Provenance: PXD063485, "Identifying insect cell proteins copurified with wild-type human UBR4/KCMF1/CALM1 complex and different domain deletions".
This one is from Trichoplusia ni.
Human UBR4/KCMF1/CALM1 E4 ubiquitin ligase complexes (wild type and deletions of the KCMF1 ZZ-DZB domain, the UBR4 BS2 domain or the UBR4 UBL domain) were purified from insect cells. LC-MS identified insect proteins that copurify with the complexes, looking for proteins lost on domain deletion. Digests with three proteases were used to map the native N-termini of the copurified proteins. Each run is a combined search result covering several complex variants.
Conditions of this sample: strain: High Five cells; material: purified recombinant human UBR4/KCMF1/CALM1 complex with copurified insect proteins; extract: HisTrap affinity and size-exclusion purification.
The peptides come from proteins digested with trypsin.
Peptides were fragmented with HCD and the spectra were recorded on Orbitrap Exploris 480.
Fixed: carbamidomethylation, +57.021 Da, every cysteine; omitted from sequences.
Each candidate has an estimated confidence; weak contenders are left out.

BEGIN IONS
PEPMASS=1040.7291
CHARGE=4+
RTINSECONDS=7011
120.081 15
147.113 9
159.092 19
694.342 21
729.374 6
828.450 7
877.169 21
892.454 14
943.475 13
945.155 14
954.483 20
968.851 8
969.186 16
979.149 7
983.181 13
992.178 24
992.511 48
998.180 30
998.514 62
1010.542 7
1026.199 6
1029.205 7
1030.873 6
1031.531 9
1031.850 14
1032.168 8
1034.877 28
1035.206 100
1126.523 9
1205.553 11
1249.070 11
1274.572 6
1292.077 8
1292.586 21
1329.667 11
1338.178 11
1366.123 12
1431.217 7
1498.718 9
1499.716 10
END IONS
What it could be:
  QAVTTDLVDLGADMFSSGTSADFNFAPKPETHDPYDATK, 0.60
Matched peaks:
m/z 120.08: immonium F
m/z 147.11: y1
m/z 694.34: y6
m/z 729.37: b7
m/z 828.45: b8
m/z 943.48: b9
m/z 1292.08: y24++
m/z 1292.59: y24++ 13C
m/z 1498.72: y13
m/z 1499.72: y13 13C